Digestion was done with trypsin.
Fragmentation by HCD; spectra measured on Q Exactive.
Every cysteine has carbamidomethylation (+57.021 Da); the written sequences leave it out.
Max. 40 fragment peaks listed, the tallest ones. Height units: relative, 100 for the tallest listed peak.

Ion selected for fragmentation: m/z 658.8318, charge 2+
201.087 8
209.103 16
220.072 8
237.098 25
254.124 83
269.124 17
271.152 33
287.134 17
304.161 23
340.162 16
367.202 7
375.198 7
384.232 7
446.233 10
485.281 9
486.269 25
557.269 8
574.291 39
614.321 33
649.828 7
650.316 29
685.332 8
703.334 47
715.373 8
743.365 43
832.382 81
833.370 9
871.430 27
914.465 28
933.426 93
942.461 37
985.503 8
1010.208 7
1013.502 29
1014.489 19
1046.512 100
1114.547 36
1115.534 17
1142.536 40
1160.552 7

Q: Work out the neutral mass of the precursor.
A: Taking the proton mass 1.00728 off the m/z and then multiplying by 2 gives 1315.649 Da.

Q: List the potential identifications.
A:
1) NRLTEEQAAER (prob. 99%)

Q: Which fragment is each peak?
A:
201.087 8 internal-AE
209.103 16 ?
220.072 8 ?
237.098 25 ?
254.124 83 b2-NH3
269.124 17 ?
271.152 33 b2
287.134 17 y2-NH3
304.161 23 y2
340.162 16 ?
367.202 7 b3-NH3
375.198 7 y3
384.232 7 b3
446.233 10 y4
485.281 9 b4
486.269 25 ?
557.269 8 y5-NH3
574.291 39 y5
614.321 33 b5
649.828 7 precursor-H2O^2+
650.316 29 precursor-NH3^2+
685.332 8 y6-H2O
703.334 47 y6
715.373 8 a6
743.365 43 b6
832.382 81 y7
833.370 9 ?
871.430 27 b7
914.465 28 a8
933.426 93 y8
942.461 37 b8
985.503 8 a9
1010.208 7 ?
1013.502 29 b9
1014.489 19 ?
1046.512 100 y9
1114.547 36 a10
1115.534 17 ?
1142.536 40 b10
1160.552 7 ?

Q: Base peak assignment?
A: For m/z 1046.512, the assignment is y9: the last 9 residues (LTEEQAAER), charge 1+.